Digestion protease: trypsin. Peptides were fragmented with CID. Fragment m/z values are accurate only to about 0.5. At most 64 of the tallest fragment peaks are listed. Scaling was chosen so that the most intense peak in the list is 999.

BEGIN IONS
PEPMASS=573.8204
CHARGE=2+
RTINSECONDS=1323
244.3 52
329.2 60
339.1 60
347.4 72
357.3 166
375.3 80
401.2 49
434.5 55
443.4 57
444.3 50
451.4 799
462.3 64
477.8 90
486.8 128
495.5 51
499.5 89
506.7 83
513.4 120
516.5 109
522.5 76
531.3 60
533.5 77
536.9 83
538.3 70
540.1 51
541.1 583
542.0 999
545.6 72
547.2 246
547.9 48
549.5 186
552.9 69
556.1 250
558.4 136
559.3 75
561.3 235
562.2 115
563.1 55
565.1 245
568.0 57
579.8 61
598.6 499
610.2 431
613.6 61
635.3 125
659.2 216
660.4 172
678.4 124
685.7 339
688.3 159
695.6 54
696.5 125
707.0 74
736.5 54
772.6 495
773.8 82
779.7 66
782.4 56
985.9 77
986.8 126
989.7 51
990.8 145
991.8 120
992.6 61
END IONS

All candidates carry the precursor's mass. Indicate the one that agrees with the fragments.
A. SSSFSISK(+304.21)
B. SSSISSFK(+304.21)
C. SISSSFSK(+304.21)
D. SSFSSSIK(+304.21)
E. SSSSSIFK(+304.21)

The peptide is SSSISSFK(+304.21) (B). The number of matched b and y ions is 5 for A, 10 for B, 7 for C, 3 for D and 6 for E.

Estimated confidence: firm, 99%
Annotated peaks:
y1+ +K(+304.21)	451.4
y2+ +F	598.6
y3+ +S	685.7
y4+ +S	772.6
y5++ +I	443.4
b4+	375.3
b5+ +S	462.3
b6+ +S	549.5
b7+ +F	696.5
b3-H2O+	244.3
b4-H2O+	357.3
b6-H2O+	531.3
b7-H2O+	678.4
a4+	347.4
prec-H2O++	565.1
y4+ 13C	773.8